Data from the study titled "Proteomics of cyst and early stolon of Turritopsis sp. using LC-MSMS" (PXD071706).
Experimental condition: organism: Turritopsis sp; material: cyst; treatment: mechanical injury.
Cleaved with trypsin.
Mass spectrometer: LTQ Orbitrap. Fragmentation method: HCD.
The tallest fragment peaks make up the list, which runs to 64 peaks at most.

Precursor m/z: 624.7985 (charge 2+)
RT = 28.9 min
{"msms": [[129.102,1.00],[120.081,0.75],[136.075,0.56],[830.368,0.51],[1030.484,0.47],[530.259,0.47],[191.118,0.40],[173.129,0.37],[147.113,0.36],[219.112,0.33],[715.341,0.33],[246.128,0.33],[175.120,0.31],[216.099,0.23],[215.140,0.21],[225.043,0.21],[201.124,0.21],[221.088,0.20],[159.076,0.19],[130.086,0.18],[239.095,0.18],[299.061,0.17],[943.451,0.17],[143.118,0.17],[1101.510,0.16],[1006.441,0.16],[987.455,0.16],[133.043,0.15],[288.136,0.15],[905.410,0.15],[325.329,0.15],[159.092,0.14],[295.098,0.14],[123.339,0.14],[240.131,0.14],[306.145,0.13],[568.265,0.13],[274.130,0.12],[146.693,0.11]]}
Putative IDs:
* FASIDNAPEER 0.99
Modifications: none | Chemical formula: C53H81N15O20 | Monoisotopic mass: 1247.5782 Da | Error: +3.4 ppm | Bond coverage: 6 of 10 | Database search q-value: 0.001 | Measured neutral mass: 1247.582 Da | Residues the ladder does not order: F1-A2, N6-A7, P8-E10
Ions assigned:
mz,ion
120.081,imm. F
159.076,int. AS
173.129,int. SI-CO
175.120,y1
191.118,a2
201.124,int. SI
219.112,b2
288.136,b3-H2O
306.145,b3
530.259,y4
715.341,y6
830.368,y7
943.451,y8
1030.484,y9